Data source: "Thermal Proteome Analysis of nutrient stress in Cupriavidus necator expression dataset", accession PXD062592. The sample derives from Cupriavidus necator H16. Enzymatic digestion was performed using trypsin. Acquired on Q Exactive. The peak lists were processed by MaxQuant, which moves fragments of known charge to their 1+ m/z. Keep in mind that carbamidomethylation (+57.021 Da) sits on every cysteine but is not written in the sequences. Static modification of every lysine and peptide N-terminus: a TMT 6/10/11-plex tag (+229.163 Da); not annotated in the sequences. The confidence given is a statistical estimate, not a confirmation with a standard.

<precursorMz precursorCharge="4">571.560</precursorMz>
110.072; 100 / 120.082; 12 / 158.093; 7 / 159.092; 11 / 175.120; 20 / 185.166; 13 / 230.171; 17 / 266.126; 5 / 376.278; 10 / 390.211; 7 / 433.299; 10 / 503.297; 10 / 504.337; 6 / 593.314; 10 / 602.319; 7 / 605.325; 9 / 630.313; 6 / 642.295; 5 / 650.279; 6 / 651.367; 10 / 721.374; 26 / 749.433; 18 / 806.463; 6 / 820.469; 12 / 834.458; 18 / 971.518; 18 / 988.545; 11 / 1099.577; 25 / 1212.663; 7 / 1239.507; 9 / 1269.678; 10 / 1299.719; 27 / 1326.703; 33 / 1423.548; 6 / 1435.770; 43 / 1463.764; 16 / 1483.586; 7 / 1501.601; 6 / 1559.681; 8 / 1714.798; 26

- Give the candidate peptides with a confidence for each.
  SFEAGIHQLGGHAVFLNTR
P(correct): 99%

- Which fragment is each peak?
  H immonium: 110.072
a_12: 1435.770
b_11: 1326.703
b_5: 721.374
b_8: 1099.577
y_1: 175.120
b_7: 971.518
b_6: 834.458
y_6: 749.433
intact tag: 230.171
b_12: 1463.764
F immonium: 120.082
y_7: 820.469
y_4: 503.297
b_3: 593.314
b_10: 1269.678
b_9: 1212.663
y_1-17: 158.093
y_3: 390.211
a_6: 806.463
internal-HQ: 266.126